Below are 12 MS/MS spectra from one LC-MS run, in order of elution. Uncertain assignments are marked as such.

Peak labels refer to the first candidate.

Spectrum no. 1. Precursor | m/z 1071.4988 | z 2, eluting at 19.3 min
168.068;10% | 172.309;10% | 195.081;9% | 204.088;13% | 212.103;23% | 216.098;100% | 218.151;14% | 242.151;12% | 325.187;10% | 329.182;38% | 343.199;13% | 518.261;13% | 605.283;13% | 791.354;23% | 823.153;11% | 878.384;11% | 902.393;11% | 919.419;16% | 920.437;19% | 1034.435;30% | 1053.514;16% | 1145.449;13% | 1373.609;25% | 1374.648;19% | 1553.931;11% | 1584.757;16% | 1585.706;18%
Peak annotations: 218.151 (y2), 518.261 (y5), 605.283 (y6), 791.354 (y7), 919.419 (y8), 1034.435 (y9), 1373.609 (y12), 216.098 (b2), 329.182 (b3), 902.393 (y8-NH3), 212.103 (internal PN), 242.151 (internal QI), 325.187 (internal IQT-H2O), 343.199 (internal IQT)
Call: SQIQTPNPNQDQWSGQN(deam)AK
Conf.: 90%
Competing matches: SQIQTPNPNQDQWSGQ(deam)NAK, 5%
The site of the modification is ambiguous.
Error: +2.6 ppm
From protein: Semenogelin-2 (SEMG2, Q02383)

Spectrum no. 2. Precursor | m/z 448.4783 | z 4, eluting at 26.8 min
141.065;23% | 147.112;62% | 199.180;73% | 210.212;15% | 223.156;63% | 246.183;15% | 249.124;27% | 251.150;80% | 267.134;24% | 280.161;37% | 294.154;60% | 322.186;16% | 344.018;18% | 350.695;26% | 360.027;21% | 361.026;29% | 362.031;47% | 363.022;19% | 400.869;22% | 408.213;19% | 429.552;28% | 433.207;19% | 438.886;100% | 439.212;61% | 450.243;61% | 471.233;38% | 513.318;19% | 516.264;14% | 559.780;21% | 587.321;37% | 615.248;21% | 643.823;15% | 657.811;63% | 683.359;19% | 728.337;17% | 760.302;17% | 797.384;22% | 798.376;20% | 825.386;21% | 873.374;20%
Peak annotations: 267.134 (y2), 251.150 (b2), 322.186 (b3), 450.243 (b4), 294.154 (b5(2+)), 350.695 (b6(2+)), 408.213 (b7(2+)), 400.869 (b10(3+)), 657.811 (b11(2+)), 438.886 (b11(3+)), 471.233 (b12(3+)), 249.124 (y2-H2O), 683.359 (b6-NH3), 798.376 (b7-NH3), 223.156 (a2)
Call: HLAQHLN(deam)NDRNPLFT
Conf.: 60%
Competing matches: HLAQHLNNDRN(deam)PLFT, 20%; HLAQHLNN(deam)DRNPLFT, 15%
The site of the modification is ambiguous.
From protein: Semenogelin-1 (SEMG1, P04279)

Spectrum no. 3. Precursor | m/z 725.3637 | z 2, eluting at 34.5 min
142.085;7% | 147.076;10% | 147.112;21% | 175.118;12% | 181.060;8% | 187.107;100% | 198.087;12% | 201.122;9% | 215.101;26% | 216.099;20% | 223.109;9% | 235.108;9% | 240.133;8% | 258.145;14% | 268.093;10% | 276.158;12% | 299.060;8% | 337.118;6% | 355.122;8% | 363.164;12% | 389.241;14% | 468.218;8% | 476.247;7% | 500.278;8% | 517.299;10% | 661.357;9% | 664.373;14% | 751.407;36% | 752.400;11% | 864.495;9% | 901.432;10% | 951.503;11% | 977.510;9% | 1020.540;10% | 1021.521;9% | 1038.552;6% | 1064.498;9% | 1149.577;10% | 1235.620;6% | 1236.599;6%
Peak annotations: 147.112 (y1), 276.158 (y2), 389.241 (y3), 517.299 (y4), 664.373 (y5), 751.407 (y6), 864.495 (y7), 951.503 (y8), 1038.552 (y9), 1235.620 (y11), 215.101 (b2), 258.145 (y2-H2O), 500.278 (y4-NH3), 1020.540 (y9-H2O), 1021.521 (y9-NH3), 1149.577 (y10-NH3), 187.107 (a2), 198.087 (internal S(-h2o)Q), 201.122 (internal SI), 216.099 (internal QS), 235.108 (internal SF)
Call: DVS(-h2o)QSSISFQIEK
Conf.: 85%
Error: -1.3 ppm
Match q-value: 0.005
From protein: Semenogelin-2 (SEMG2, Q02383)

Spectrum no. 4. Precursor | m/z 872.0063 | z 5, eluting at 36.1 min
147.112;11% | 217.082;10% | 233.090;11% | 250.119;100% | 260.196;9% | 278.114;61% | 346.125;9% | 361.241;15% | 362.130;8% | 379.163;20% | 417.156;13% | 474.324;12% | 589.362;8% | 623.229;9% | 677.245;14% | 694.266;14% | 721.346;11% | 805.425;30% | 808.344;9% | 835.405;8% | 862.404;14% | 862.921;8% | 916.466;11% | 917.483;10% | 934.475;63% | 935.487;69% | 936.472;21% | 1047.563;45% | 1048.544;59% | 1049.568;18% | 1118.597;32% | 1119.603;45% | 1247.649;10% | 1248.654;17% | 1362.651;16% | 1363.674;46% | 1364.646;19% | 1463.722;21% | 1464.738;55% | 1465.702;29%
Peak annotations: nothing assigned
Call: YKQESSESHNIVITEHEVAQDDHLTQQYNEDRNPIST at M+1
Conf.: 25%
Competing matches: YKQESSESHN(deam)IVITEHEVAQDDHLTQQYNEDRNPIST, 10%; YKQESSESHNIVITEHEVAQDDHLTQQYNEDRN(deam)PIST, 10%; YKQESSESHNIVITEHEVAQDDHLTQQYN(deam)EDRNPIST, 5%

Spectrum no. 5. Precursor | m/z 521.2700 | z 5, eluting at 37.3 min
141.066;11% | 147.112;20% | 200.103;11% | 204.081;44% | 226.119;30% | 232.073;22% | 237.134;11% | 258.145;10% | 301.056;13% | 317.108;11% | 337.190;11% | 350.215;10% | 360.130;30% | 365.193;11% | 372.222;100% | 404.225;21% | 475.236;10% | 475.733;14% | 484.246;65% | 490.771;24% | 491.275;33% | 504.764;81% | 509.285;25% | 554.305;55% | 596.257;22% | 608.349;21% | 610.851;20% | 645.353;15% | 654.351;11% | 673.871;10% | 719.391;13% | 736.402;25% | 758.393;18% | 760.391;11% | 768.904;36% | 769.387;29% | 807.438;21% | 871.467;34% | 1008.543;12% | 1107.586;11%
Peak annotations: 147.112 (y1), 372.222 (y3), 509.285 (y4), 608.349 (y5), 736.402 (y6), 807.438 (y7), 404.225 (y7(2+)), 484.246 (y8(2+)), 758.393 (b6), 871.467 (b7), 1008.543 (b8), 504.764 (b8(2+)), 1107.586 (b9), 554.305 (b9(2+)), 610.851 (b10(2+)), 654.351 (b11(2+)), 768.904 (b13(2+)), 258.145 (y2-NH3), 719.391 (y6-NH3), 475.733 (y8-NH3(2+)), 645.353 (b11-H2O(2+)), 760.391 (b13-NH3(2+)), 200.103 (internal AQ), 226.119 (internal PQ), 232.073 (internal C(cam)A), 237.134 (internal HV), 317.108 (internal SND), 350.215 (internal LHV), 360.130 (internal C(cam)AQ), 365.193 (internal QVH)
Call: KLQC(pam)VDLHVISNDVC(cam)AQVHPQK
Conf.: 70%

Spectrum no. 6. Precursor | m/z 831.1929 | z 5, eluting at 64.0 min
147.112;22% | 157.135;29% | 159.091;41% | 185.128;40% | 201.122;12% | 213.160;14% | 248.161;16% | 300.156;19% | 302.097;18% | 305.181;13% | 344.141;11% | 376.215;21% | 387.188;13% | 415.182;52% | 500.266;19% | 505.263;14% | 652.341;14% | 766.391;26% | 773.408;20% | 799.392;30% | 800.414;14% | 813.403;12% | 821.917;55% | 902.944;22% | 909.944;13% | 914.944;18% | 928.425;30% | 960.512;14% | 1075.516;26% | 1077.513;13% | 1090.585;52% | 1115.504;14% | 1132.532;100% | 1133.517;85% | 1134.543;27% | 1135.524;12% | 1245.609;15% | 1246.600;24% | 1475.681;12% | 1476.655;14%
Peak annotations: 147.112 (y1), 248.161 (y2), 1090.585 (y9), 773.408 (y13(2+)), 909.944 (y16(2+)), 159.091 (imm(W))
Call: STC(cam)SGDSGGPLVC(cam)NGVLQGITSWGSEPC(pam)ALPERPSLYTK
Conf.: 35%

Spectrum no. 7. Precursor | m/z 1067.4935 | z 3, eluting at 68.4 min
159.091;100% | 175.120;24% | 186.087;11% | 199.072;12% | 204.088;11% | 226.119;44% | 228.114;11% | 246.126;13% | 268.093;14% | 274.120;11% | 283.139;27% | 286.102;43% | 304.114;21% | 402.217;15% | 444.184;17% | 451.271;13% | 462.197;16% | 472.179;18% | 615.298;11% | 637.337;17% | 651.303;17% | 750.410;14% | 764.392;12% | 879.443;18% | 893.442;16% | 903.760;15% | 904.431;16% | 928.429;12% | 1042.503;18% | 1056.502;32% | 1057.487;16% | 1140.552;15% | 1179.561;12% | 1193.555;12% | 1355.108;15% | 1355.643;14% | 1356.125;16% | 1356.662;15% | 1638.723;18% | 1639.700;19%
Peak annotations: 175.120 (y1), 451.271 (y3), 637.337 (y5), 750.410 (y6), 879.443 (y7), 1042.503 (y8), 1179.561 (y9), 1355.643 (y23(2+)), 304.114 (b3), 199.072 (b2-H2O), 286.102 (b3-H2O), 472.179 (b4-H2O), 186.087 (internal QG), 226.119 (internal PQ), 274.120 (internal SW), 283.139 (internal PQG), 159.091 (imm(W))
Call: ESSWPQGFGQLTQLGM(ox)EQHYELGEYIR at M+1
Conf.: 50%
Competing matches: ESSWPQ(deam)GFGQLTQLGM(ox)EQHYELGEYIR, 10%; ESSWPQGFGQ(deam)LTQLGM(ox)EQHYELGEYIR, 10%; ESSWPQGFGQLTQ(deam)LGM(ox)EQHYELGEYIR, 10%

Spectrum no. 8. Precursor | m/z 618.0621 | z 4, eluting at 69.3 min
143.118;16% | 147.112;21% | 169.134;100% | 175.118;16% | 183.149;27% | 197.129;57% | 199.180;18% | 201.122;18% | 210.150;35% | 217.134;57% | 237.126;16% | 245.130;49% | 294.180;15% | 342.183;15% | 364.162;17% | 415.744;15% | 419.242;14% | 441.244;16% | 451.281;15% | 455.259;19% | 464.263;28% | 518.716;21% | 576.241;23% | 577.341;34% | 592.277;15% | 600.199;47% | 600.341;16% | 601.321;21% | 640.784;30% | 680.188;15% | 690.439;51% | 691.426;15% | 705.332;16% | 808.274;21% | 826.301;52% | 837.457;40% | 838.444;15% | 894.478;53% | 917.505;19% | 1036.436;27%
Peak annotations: 147.112 (y1), 364.162 (y3), 600.199 (y5), 826.301 (y7), 1036.436 (y9), 518.716 (y9(2+)), 640.784 (y11(2+)), 464.263 (b5), 577.341 (b6), 690.439 (b7), 837.457 (b8), 419.242 (b8(2+)), 894.478 (b9), 808.274 (y7-H2O), 143.118 (a2), 169.134 (internal VP-CO), 197.129 (internal VP), 217.134 (internal PF-CO), 245.130 (internal PF), 294.180 (internal PVP), 680.188 (internal PEPD(al)GC(cam))
Call: AVVHGILM(ox)GVPVPFPIPEPDGC(cam)K and an aluminium ion in place of three protons (+23.958 Da), position not fixed by the fragments
Conf.: 90%
From protein: NPC intracellular cholesterol transporter 2 (NPC2, P61916)

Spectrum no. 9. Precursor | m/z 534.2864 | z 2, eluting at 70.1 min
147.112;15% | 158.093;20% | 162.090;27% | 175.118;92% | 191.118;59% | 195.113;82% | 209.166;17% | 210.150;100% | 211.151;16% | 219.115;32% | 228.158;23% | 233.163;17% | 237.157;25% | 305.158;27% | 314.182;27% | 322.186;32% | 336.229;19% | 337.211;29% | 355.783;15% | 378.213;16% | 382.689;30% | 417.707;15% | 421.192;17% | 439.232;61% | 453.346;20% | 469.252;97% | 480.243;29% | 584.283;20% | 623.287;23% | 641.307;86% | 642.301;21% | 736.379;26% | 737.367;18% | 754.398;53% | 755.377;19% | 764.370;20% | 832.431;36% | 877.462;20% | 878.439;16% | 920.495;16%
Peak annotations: nothing assigned
Call: unknown

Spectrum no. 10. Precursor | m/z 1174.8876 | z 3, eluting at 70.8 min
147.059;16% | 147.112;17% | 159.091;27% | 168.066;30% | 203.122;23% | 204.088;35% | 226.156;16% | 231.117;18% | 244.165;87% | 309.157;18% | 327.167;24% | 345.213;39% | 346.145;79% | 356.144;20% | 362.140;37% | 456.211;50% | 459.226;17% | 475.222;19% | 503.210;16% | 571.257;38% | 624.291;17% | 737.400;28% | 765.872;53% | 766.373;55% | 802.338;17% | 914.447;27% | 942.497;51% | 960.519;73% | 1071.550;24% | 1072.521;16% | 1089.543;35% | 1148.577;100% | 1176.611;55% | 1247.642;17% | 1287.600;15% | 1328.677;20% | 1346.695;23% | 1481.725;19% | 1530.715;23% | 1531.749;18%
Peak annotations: 147.112 (y1), 244.165 (y2), 345.213 (y3), 960.519 (y8), 1089.543 (y9), 1328.677 (y12), 765.872 (y13(2+)), 231.117 (b2), 346.145 (b3), 459.226 (b4), 914.447 (b8), 226.156 (y2-H2O), 942.497 (y8-H2O), 1071.550 (y9-H2O), 1072.521 (y9-NH3), 203.122 (a2), 309.157 (internal PTQ-H2O), 327.167 (internal PTQ), 356.144 (internal EPE), 456.211 (internal PTQE), 503.210 (internal PEEF), 159.091 (imm(W)), 766.373 (y13(2+) iso1)
Call: VMDLPTQEPALGTTC(cam)YASGW(ox)GS(-h2o)IEPEEFLTPK
Conf.: 10%
Competing matches: VM(ox)DLPT(-h2o)QEPALGTTC(cam)YASGWGSIEPEEFLTPK, 5%; VM(ox)DLPTQEPALGT(-h2o)TC(cam)YASGWGSIEPEEFLTPK, 5%; VM(ox)DLPTQEPALGTT(-h2o)C(cam)YASGWGSIEPEEFLTPK, 5%
The site of the modification is ambiguous.

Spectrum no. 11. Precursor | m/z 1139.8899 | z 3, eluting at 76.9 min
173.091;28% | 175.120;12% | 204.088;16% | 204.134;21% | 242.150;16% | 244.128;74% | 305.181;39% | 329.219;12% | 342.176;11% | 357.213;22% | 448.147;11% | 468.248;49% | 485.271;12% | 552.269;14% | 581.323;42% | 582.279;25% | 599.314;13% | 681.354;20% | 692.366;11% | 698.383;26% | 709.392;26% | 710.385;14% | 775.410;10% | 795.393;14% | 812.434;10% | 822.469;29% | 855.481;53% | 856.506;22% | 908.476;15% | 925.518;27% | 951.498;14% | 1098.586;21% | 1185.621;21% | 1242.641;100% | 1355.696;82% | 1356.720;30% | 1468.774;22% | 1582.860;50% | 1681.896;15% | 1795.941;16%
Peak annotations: nothing assigned
Call: not identified

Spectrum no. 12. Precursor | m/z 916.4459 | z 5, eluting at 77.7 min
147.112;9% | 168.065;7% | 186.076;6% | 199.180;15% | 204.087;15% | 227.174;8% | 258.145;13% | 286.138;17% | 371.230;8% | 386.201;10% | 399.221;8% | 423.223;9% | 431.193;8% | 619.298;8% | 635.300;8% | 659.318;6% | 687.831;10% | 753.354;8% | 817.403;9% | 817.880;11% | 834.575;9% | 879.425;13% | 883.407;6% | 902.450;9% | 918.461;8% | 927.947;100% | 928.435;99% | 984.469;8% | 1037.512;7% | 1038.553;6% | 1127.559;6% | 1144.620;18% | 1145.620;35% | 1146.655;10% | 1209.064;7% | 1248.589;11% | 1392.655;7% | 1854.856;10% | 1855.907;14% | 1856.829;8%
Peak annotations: 147.112 (y1), 423.223 (y3), 879.425 (y14(2+)), 1854.856 (y15), 927.947 (y15(2+)), 984.469 (y16(2+)), 227.174 (b2), 1248.589 (b11), 1392.655 (b13), 753.354 (b14(2+)), 817.403 (b15(2+)), 258.145 (y2-H2O), 659.318 (b12-H2O(2+)), 687.831 (b13-H2O(2+)), 199.180 (a2), 286.138 (internal N(deam)GL), 386.201 (internal SGLQ), 399.221 (internal ALDV), 431.193 (internal MALD)
Call: LIM(ox)YSAHDTTVSGLQMALDVYN(deam)GLLPPYASC(cam)HLTELYFEK
Conf.: 50%
Competing matches: LIM(ox)YSAHDTTVSGLQMALDVYNGLLPPYASC(cam)HLTELYFEK at M+1, 25%; LIM(ox)YSAHDTTVSGLQ(deam)MALDVYNGLLPPYASC(cam)HLTELYFEK, 10%
The 1 Da shift has two readings: isotope or deamidation.
From protein: Prostatic acid phosphatase (ACP3, P15309)

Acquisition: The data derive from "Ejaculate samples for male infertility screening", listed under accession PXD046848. Sample origin: Homo sapiens. The study compares the proteome of whole ejaculate with the proteomes of seminal plasma and spermatozoa separated from the same ejaculate. The aim is to judge whether ejaculate can serve as a simple specimen for protein markers of male fertility. Semen came from three healthy normozoospermic fertile donors; each fraction was measured by label-free shotgun proteomics with technical replicate injections. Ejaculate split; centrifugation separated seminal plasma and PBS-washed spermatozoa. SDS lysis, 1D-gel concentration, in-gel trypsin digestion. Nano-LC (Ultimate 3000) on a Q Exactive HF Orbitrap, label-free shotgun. Recorded for this sample: material: seminal plasma; clinical group: healthy normozoospermic fertile. The digestion used trypsin. Spectra from Q Exactive HF.